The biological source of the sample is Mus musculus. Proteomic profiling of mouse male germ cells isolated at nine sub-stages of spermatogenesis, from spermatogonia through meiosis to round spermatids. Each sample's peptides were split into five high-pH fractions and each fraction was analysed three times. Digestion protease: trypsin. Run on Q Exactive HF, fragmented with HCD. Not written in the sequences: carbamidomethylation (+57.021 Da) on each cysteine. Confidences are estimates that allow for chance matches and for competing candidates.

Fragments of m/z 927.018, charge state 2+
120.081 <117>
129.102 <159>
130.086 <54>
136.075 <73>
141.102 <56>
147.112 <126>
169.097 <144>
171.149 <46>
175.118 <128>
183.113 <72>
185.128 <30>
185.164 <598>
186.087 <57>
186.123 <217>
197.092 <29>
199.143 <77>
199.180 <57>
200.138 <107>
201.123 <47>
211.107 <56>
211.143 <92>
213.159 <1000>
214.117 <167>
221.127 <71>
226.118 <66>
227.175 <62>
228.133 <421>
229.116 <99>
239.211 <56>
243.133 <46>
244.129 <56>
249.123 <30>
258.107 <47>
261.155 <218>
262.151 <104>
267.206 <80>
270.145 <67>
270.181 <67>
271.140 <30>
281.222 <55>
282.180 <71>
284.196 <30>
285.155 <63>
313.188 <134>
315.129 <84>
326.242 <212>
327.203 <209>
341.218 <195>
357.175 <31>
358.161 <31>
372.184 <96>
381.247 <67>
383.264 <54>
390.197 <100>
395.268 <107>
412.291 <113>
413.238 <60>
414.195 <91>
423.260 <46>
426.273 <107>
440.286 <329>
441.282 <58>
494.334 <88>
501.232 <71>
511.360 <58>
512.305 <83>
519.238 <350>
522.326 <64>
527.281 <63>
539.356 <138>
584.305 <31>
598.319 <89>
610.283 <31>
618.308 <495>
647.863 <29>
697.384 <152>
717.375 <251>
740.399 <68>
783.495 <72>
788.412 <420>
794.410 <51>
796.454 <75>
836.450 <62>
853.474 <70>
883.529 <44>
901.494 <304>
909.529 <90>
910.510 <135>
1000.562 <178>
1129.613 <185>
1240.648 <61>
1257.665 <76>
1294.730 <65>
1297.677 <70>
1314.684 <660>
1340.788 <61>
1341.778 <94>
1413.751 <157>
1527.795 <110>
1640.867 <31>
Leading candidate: VLLNVGQEVIAVVEENK, 99%
Monoisotopic mass: 1852.0306 Da
Backbone bonds with an ion: 15 of 16
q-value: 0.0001
Assignments: {"y1": 147.112, "y2": 261.155, "y3": 390.197, "y4": 519.238, "y5": 618.308, "y6": 717.375, "y7": 788.412, "y8": 901.494, "y9": 1000.562, "y10": 1129.613, "y11": 1257.665, "y12": 1314.684, "y13": 1413.751, "y14": 1527.795, "y15": 1640.867, "b2": 213.159, "b3": 326.242, "b4": 440.286, "b5": 539.356, "b8": 853.474, "y1-H2O": 129.102, "y1-NH3": 130.086, "y2-NH3": 244.129, "y3-H2O": 372.184, "y4-H2O": 501.232, "y11-NH3": 1240.648, "b4-NH3": 423.260, "b5-NH3": 522.326, "b8-NH3": 836.450, "a2": 185.164, "a4": 412.291, "a5": 511.360, "int(VV-CO)": 171.149, "int(IA)": 185.128, "int(GQ)": 186.087, "int(NV-CO)": 186.123, "int(VV)": 199.143, "int(LL-CO)": 199.180, "int(LN-CO)": 200.138, "int(EV-CO)": 201.123, "int(EV-H2O)": 211.107, "int(NV)": 214.117, "int(LL)": 227.175, "int(LN)": 228.133, "int(EV)": 229.116, "int(QE)": 258.107, "int(AVV)": 270.181, "int(NVG)": 271.140, "int(VIA)": 284.196, "int(VGQ)": 285.155, "int(GQE)": 315.129, "int(LNV)": 327.203, "int(LLN)": 341.218, "int(QEV)": 357.175, "int(VEE)": 358.161, "int(VIAV)": 383.264, "int(EVIA)": 413.238, "int(VGQE)": 414.195}